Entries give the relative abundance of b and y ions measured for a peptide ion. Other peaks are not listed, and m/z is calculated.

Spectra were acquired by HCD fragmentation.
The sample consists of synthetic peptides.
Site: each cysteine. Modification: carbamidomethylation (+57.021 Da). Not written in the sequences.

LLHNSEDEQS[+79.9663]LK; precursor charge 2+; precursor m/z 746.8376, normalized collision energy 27
147.113 13 y1
227.175 5 b2
260.197 12 y2
364.234 56 b3
427.195 4 y3
478.277 14 b4
555.254 4 y4
565.309 6 b5
633.754 100 y10²⁺
684.296 6 y5
690.296 14 y11²⁺
694.352 5 b6
799.323 6 y6
809.379 11 b7
928.366 4 y7
938.421 7 b8
1015.398 18 y8
1066.480 6 b9
1129.441 30 y9
1266.500 7 y10

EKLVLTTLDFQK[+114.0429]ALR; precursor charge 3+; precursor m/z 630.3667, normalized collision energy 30
175.119 45 y1
258.145 23 b2
288.203 32 y2
301.193 8 y4²⁺
359.240 69 y3
365.222 10 y5²⁺
371.229 47 b3
438.756 49 y6²⁺
470.297 23 b4
496.270 20 y7²⁺
507.298 2 b9²⁺
552.812 23 y8²⁺
583.381 16 b5
601.378 93 y4
603.336 23 y9²⁺
644.861 6 b11²⁺
653.859 45 y10²⁺
684.429 9 b6
710.401 42 y11²⁺
729.437 68 y5
759.936 21 y12²⁺
785.477 18 b7
816.478 18 y13²⁺
876.505 53 y6
898.561 4 b8
991.532 100 y7
1013.588 23 b9
1104.616 27 y8
1160.656 5 b10
1205.664 16 y9
1288.715 4 b11
1306.711 16 y10
1419.795 4 y11

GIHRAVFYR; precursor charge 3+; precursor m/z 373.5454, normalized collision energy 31
171.113 2 b2
175.119 20 y1
232.640 9 b4²⁺
243.129 1 y3²⁺
268.159 3 b5²⁺
308.172 2 b3
338.182 11 y2
406.232 15 y6²⁺
464.273 8 b4
474.762 100 y7²⁺
485.251 23 y3
531.304 2 y8²⁺
535.310 3 b5
584.319 7 y4
655.356 22 y5

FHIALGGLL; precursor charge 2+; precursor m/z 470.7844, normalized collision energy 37
132.102 74 y1
245.186 9 y2
285.135 100 b2
398.219 70 b3
469.256 32 b4
582.340 10 b5
639.361 6 b6
696.383 29 b7
809.467 2 b8

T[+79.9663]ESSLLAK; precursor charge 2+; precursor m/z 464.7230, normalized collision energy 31
147.113 100 y1
218.150 85 y2
331.234 55 y3
444.318 24 y4
531.350 23 y5
618.382 66 y6
747.425 40 y7

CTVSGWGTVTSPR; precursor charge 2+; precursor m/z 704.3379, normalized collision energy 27
175.119 13 y1
262.086 37 b2
272.172 17 y2
359.204 15 y3
361.154 23 b3
448.186 9 b4
460.251 17 y4
505.208 8 b5
559.320 11 y5
660.367 9 y6
691.287 6 b6
717.389 76 y7
903.468 31 y8
960.490 52 y9
1047.522 100 y10
1146.590 46 y11

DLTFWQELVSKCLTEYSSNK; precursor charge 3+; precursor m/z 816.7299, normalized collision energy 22
229.118 50 b2
330.166 43 b3
348.188 2 y3
414.690 5 y7²⁺
435.220 8 y4
477.234 8 b4
598.283 12 y5
615.295 10 y10²⁺
658.811 30 y11²⁺
663.314 10 b5
674.351 5 b11²⁺
708.345 25 y12²⁺
727.326 18 y6
754.366 10 b12²⁺
764.887 10 y13²⁺
791.372 5 b6
828.373 35 y7
829.409 27 y14²⁺
861.432 5 b14²⁺
893.438 43 y15²⁺
920.415 2 b7
925.953 2 b15²⁺
941.457 8 y8
986.478 98 y16²⁺
1033.499 5 b8
1051.001 2 b17²⁺
1060.012 77 y17²⁺
1101.488 15 y9
1110.536 100 y18²⁺
1132.567 10 b9
1219.599 2 b10

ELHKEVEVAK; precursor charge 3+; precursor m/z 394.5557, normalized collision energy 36
147.113 100 y1
159.113 46 y3²⁺
218.150 92 y2
317.218 29 y3
337.690 4 y6²⁺
380.193 13 b3
446.261 19 y4
470.267 4 y8²⁺
545.329 5 y5
637.330 4 b5
674.372 13 y6
736.399 4 b6
802.467 5 y7

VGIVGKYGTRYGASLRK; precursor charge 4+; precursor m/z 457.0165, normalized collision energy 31
147.113 6 y1
157.097 9 b2
270.181 7 b3
424.567 2 y11³⁺
467.265 6 y12³⁺
486.272 21 y13³⁺
519.295 51 y14³⁺
526.304 3 y9²⁺
554.815 23 y10²⁺
556.990 13 y15³⁺
575.997 100 y16³⁺
631.389 1 y6
636.346 43 y11²⁺
700.394 7 y12²⁺
705.380 1 b14²⁺
728.905 48 y13²⁺
778.439 22 y14²⁺